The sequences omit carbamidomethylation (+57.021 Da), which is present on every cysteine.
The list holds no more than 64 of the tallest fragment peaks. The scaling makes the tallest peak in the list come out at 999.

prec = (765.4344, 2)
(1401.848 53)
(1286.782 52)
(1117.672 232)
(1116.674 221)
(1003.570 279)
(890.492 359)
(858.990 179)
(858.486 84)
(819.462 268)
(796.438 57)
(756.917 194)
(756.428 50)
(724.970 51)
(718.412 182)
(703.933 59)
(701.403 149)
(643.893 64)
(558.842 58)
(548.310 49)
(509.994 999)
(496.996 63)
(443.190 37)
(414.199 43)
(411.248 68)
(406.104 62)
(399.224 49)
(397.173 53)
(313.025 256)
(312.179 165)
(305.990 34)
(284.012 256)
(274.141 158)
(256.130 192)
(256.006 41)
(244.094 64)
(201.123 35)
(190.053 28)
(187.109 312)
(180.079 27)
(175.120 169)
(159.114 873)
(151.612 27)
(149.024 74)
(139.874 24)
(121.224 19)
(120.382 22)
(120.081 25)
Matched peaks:
m/z 175.12: y1
m/z 312.18: y2
m/z 411.25: y3
m/z 548.31: y4
m/z 718.41: y6
m/z 819.46: y7
m/z 890.49: y8
m/z 1003.57: y9
m/z 1116.67: y10
m/z 558.84: y10^2
m/z 1286.78: y12
m/z 643.89: y12^2
m/z 701.40: y13^2
m/z 244.09: b2
m/z 414.20: b4
m/z 397.17: b4-NH3
m/z 756.43: precursor-H2O^2
m/z 756.92: precursor-NH3^2
m/z 399.22: int. DGIL
m/z 1117.67: y10 M+1
Proposed peptide: QDGILLATGLHVHR [99%]
Calculated monoisotopic mass: 1528.8474 Da
Mass error: +4.5 ppm
Share of listed intensity explained: 41%
Bond coverage: 11 of 13
Organism: Homo sapiens
Precursor neutral mass: 1528.854 Da

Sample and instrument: Sample from Homo sapiens. Frag. method: HCD.